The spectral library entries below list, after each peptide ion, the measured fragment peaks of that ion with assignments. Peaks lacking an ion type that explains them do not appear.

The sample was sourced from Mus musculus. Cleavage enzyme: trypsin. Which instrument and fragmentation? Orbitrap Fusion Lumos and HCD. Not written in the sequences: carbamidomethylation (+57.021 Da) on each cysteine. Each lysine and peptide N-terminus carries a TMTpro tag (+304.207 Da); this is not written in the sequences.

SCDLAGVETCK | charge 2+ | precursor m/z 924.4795
305.215 <325> tag ion / 392.246 <188> b1 / 451.320 <273> y1 / 552.275 <110> b2 / 611.349 <199> y2
667.304 <1000> b3 / 712.397 <389> y3 / 780.390 <495> b4 / 841.441 <424> y4 / 851.428 <496> b5
908.443 <471> b6 / 979.516 <197> y6-H2O / 997.526 <450> y6 / 1007.514 <337> b7 / 1068.565 <380> y7
1136.556 <320> b8 / 1181.654 <298> y8
Reliability: very strong, 99%

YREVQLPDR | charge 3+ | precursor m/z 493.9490
101.071 <33> Imm-Q / 112.087 <78> Imm-R-NH3 / 136.076 <63> Imm-Y / 157.109 <29> y1-H2O / 158.093 <71> y1-NH3
175.119 <1000> y1 / 194.103 <37> y3++ / 273.120 <63> y2-NH3 / 305.215 <143> tag ion / 306.159 <35> y5-NH3++
312.693 <40> b2++ / 368.701 <32> b3-NH3++ / 370.172 <215> y3-NH3 / 377.215 <50> b3++ / 387.199 <302> y3
426.748 <45> b4++ / 440.284 <29> a1 / 468.279 <78> b1 / 483.255 <39> y4-NH3 / 490.779 <241> b5++
500.283 <181> y4 / 547.321 <137> b6++ / 607.354 <108> b2-NH3 / 610.331 <29> y5-H2O / 611.316 <92> y5-NH3
628.342 <153> y5 / 653.359 <371> b8++ / 727.410 <195> y6 / 736.396 <223> b3-NH3 / 835.463 <68> b4-NH3
838.446 <47> y7-H2O / 856.451 <160> y7 / 963.516 <41> b5-NH3 / 980.542 <34> b5 / 995.529 <81> y8-NH3
Reliability: very strong, 99%

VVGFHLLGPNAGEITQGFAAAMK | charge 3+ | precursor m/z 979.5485
110.071 <480> Imm-H / 120.081 <77> Imm-F / 212.104 <116> internal-PN / 305.215 <292> tag ion / 376.287 <159> a1
404.283 <301> b1 / 422.754 <933> b5++ / 451.321 <525> y1 / 479.296 <458> b6++ / 503.354 <176> b2
535.837 <167> b7++ / 560.376 <158> b3 / 564.351 <211> b8++ / 582.360 <427> y2 / 653.400 <561> y3
669.895 <134> b10++ / 679.449 <220> a4 / 705.418 <207> b11++ / 707.443 <971> b4 / 724.437 <477> y4
733.928 <206> b12++ / 795.472 <337> y5 / 798.448 <507> b13++ / 816.508 <166> a5 / 844.501 <1000> b5
896.506 <224> b15-H2O++ / 929.596 <111> a6 / 942.542 <118> y6 / 957.588 <397> b6 / 999.562 <277> y7
1070.671 <278> b7 / 1127.701 <217> b8 / 1228.670 <143> y9
Reliability: very strong, 99%

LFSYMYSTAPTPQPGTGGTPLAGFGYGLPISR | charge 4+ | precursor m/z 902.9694
104.053 <164> Imm-M / 120.081 <103> Imm-F / 136.076 <839> Imm-Y / 155.081 <32> internal-PG / 171.113 <57> internal-GL
175.119 <62> y1 / 181.098 <62> internal-PT-H2O / 183.149 <151> internal-PL-CO / 198.124 <66> internal-PQ-CO / 199.108 <73> internal-PT
205.097 <27> internal-GF / 211.144 <123> internal-PL / 226.119 <295> internal-PQ / 233.092 <42> internal-SY-H2O / 238.118 <27> internal-PGT-H2O
251.102 <24> internal-SY / 256.129 <39> internal-PGT / 262.151 <38> y2 / 267.116 <43> internal-YM-CO / 270.144 <30> internal-TAP
282.182 <53> internal-PLA / 295.111 <38> internal-YM / 305.214 <37> tag ion / 313.150 <27> internal-PGTG / 313.187 <26> y6-NH3++
327.167 <24> internal-TPQ / 418.298 <137> b1 / 424.220 <80> internal-PTPQ / 455.261 <87> y4-NH3 / 471.220 <101> internal-PGTGGT
472.288 <368> y4 / 565.366 <122> b2 / 585.373 <50> y5 / 634.388 <127> b3-H2O / 642.394 <257> y6
652.400 <229> b3 / 674.376 <30> y13++ / 787.467 <88> a4 / 797.451 <129> b4-H2O / 805.457 <120> y7
815.463 <849> b4 / 862.478 <378> y8 / 900.480 <68> y19-H2O++ / 909.481 <137> y19++ / 918.506 <47> a5
946.504 <1000> b5 / 1009.549 <106> y9 / 1013.518 <34> y21-NH3++ / 1066.569 <468> y10 / 1081.571 <38> a6
1109.569 <129> b6 / 1137.607 <229> y11 / 1178.586 <55> b7-H2O / 1196.601 <74> b7 / 1250.688 <48> y12
1279.629 <77> b8-H2O / 1297.649 <49> b8 / 1347.744 <378> y13 / 1350.671 <96> b9-H2O / 1368.685 <76> b9
1505.813 <29> y15 / 1562.842 <35> y16 / 1817.954 <113> y19
Reliability: very strong, 99%

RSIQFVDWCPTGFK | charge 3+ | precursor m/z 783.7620
101.071 <31> Imm-Q / 120.081 <282> Imm-F / 159.092 <255> Imm-W / 171.113 <80> internal-PT-CO / 199.108 <70> internal-PT
238.118 <30> internal-PTG-H2O / 256.129 <29> internal-PTG / 276.134 <29> internal-QF / 305.215 <146> tag ion / 375.203 <35> internal-QFV
395.250 <70> b4++ / 427.260 <80> y5++ / 451.321 <521> y1 / 461.316 <36> b1 / 468.784 <78> b5++
518.319 <76> b6++ / 575.832 <1000> b7++ / 598.390 <194> y2 / 644.408 <42> b3-NH3 / 655.414 <403> y3
668.873 <82> b8++ / 669.375 <112> b8++ isotope / 738.448 <49> y4-H2O / 748.885 <96> b9++ / 749.388 <104> b9++ isotope
756.461 <328> y4 / 772.463 <67> b4-NH3 / 789.490 <52> b4 / 835.501 <32> y5-H2O / 853.512 <563> y5
908.571 <68> a5 / 919.533 <55> b5-NH3 / 936.559 <60> b5 / 1007.633 <90> a6 / 1013.546 <74> y6
1035.632 <56> b6 / 1133.627 <75> b7-NH3 / 1150.657 <507> b7 / 1314.649 <29> y8 / 1336.736 <63> b8
Reliability: very strong, 99%

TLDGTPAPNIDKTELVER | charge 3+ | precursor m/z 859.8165
169.097 <59> internal-PA / 175.119 <457> y1 / 212.103 <211> internal-PN / 304.162 <111> y2 / 305.215 <207> tag ion
406.262 <380> b1 / 440.214 <89> internal-PNID / 516.314 <360> y4 / 519.346 <249> b2 / 589.856 <511> y7++
634.373 <1000> b3 / 645.356 <104> y5 / 691.395 <270> b4 / 746.408 <130> y6 / 764.449 <229> a5
774.429 <203> b5-H2O / 792.443 <998> b5 / 809.460 <777> y11++ / 853.812 <123> prec-H2O+++ / 893.506 <796> y13++
932.540 <123> a7 / 960.533 <384> b7 / 963.532 <124> y15-H2O++ / 972.542 <442> y15++ / 1030.056 <167> y16++
1031.570 <152> b14++ / 1086.601 <131> y17++ / 1178.704 <263> y7 / 1202.156 <353> b17++ / 1293.735 <226> y8
1399.736 <138> b11 / 1617.915 <515> y11 / 1688.947 <123> y12 / 1785.998 <367> y13 / 1944.083 <77> y15
Reliability: very strong, 99%